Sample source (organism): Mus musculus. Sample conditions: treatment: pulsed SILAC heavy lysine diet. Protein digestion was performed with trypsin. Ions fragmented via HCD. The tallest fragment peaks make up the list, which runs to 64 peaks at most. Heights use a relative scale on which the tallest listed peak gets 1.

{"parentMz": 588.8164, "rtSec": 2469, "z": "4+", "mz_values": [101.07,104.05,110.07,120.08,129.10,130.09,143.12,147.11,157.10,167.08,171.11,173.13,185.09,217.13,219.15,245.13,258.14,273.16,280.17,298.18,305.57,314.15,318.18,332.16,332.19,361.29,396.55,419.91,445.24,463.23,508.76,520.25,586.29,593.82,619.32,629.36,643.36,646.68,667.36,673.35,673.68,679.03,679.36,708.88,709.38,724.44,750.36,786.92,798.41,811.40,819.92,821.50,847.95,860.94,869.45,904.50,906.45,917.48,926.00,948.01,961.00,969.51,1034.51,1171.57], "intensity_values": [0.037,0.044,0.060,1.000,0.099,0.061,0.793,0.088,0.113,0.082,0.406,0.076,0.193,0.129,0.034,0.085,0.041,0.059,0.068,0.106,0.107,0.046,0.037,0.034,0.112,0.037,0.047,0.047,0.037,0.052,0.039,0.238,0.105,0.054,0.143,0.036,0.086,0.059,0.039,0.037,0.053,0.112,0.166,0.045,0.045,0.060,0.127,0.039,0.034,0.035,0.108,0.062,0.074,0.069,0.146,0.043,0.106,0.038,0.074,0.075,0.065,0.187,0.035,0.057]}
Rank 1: AVFPSIVGRPR[+0.9840]HQGVMVGMGQK
Match probability: 80%
Also possible: AVFPSIVGR[+0.9840]PRHQGVMVGMGQK (confidence 10%)
Too few site-determining ions to place the modification firmly.
Measured neutral mass: 2351.236 Da
Peak annotations (top candidate): 147.11 (y1), 332.19 (y3), 463.23 (y4), 520.25 (y5), 619.32 (y6), 750.36 (y7), 906.45 (y9), 1034.51 (y10), 1171.57 (y11), 586.29 (y11^2+), 819.92 (y15^2+), 869.45 (y16^2+), 926.00 (y17^2+), 969.51 (y18^2+), 646.68 (y18^3+), 679.03 (y19^3+), 171.11 (b2), 318.18 (b3), 129.10 (y1-H2O), 130.09 (y1-NH3), 258.14 (y2-NH3), 811.40 (y15-NH3^2+), 860.94 (y16-NH3^2+), 917.48 (y17-NH3^2+), 961.00 (y18-NH3^2+), 143.12 (a2), 157.10 (internal VG), 167.08 (internal PS-H2O), 185.09 (internal PS), 217.13 (internal FP-CO), 245.13 (internal FP), 280.17 (internal PSI-H2O), 298.18 (internal PSI), 314.15 (internal FPS-H2O), 332.16 (internal FPS), 445.24 (internal FPSI), 101.07 (imm(Q)), 104.05 (imm(M)), 110.07 (imm(H)), 120.08 (imm(F)), 679.36 (y19^3+ 13C)